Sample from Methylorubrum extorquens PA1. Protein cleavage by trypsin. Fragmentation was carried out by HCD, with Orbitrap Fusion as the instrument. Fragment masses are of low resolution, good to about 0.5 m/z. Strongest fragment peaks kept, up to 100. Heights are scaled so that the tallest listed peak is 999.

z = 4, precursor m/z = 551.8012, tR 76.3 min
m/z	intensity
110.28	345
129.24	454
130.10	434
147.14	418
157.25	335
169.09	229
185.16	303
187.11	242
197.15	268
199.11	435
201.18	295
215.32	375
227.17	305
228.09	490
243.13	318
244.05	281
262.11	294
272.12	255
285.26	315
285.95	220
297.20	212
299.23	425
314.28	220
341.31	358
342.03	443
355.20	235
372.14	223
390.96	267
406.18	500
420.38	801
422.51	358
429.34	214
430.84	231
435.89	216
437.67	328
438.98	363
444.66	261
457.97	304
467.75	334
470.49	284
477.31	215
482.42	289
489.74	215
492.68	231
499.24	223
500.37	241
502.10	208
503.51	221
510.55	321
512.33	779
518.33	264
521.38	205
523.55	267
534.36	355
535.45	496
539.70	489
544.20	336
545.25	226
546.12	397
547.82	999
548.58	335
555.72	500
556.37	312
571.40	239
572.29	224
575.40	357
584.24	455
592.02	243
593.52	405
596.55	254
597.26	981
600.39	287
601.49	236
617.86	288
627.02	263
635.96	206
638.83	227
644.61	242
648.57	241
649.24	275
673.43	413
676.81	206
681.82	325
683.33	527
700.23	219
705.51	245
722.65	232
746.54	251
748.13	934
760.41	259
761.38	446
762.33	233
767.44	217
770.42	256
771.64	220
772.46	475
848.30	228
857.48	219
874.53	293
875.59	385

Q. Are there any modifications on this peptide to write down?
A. No modifications to list.

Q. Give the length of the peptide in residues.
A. 19 residues in total.

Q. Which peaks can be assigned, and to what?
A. 147.14: y1 +K | 593.52: y4 +WFL | 555.72: y9++ | 627.02: y11++ +AA | 683.33: y12++ +L | 748.13: y13++ +E | 272.12: b2 +DR | 597.26: b5 +MGH | 299.23: b5++ | 420.38: b7++ +IE | 512.33: b9++ +LA | 596.55: b11++ +AP | 681.82: b13++ +VA | 575.40: y4-H2O | 110.28: imm. H

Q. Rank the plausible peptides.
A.
  DRMGHIELAAPVAHIWFLK, probability 99%

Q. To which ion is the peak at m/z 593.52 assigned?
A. m/z 593.52 is labelled y4, which refers to the last 4 residues (WFLK), charge 1+.

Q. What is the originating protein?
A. DNA-directed RNA polymerase subunit beta' (rpoC, A9W8N9), residues 101 to 119.

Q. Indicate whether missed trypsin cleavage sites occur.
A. Missed sites: 1, after R2.